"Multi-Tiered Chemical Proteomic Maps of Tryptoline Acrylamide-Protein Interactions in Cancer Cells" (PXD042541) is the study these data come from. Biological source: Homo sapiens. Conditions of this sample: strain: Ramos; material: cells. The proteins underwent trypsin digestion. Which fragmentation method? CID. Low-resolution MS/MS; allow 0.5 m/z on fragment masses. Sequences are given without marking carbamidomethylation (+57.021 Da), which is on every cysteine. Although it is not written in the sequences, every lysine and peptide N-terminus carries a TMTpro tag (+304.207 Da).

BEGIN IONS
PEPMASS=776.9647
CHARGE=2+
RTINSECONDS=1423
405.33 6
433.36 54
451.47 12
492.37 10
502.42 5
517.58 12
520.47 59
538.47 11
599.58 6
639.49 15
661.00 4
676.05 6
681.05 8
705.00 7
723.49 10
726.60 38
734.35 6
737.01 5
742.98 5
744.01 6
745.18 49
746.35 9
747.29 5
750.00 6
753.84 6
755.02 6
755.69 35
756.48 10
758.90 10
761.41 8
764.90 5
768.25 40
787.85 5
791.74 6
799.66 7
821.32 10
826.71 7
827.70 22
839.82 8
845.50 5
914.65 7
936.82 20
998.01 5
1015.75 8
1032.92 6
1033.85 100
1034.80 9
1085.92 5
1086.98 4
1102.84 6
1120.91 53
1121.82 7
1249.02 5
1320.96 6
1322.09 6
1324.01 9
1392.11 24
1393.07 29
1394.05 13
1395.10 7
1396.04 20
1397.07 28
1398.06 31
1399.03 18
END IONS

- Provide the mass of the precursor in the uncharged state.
  Multiplying (m/z − 1.00728) by 2 gives a neutral mass of 1551.915 Da.

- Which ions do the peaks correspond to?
  451.47 y1, 538.47 y2, 639.49 y3, 726.60 y4, 839.82 y5, 936.82 y6, 1033.85 y7, 517.58 y7^2, 1120.91 y8, 433.36 b1, 520.47 b2, 827.70 b5, 914.65 b6, 1015.75 b7, 502.42 b2-H2O, 599.58 b3-H2O, 405.33 a1, 492.37 a2, 799.66 a5, 768.25 precursor-H2O^2, 1034.80 y7 13C, 1121.82 y8 13C

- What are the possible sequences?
  QSPPISTSK
Probability: 99%
Next best: none close

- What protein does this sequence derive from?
  Dual specificity protein kinase TTK (TTK, P33981), residues 435 to 443.

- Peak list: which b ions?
  b1, b2, b5, b6 and b7.

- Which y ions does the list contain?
  y1, y2, y3, y4, y5, y6, y7 and y8.

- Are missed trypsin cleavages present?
  No missed cleavages.